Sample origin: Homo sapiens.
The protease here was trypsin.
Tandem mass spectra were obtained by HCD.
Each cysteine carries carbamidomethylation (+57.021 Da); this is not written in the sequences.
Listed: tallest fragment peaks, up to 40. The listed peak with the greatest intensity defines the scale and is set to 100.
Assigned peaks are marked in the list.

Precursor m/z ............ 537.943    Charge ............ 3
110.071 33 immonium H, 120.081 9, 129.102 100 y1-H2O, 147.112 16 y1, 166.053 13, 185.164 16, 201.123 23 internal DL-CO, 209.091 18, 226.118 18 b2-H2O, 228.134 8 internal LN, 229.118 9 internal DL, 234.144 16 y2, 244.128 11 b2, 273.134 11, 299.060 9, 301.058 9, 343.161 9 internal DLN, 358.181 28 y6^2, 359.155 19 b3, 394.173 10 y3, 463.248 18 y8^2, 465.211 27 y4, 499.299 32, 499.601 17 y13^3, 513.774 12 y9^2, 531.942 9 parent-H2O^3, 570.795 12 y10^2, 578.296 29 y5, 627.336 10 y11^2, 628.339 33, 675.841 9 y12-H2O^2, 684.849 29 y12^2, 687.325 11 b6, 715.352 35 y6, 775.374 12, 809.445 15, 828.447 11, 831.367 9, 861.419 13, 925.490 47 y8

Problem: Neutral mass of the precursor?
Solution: The m/z less the proton mass (1.00728), all multiplied by 3, is 1610.807 Da.

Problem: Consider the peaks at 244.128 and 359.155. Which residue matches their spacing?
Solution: Gap 115.027: aspartate (D), residue mass 115.027.

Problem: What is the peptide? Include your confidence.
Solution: {"DKDLNTPLHLACSK": "very high, 99%"}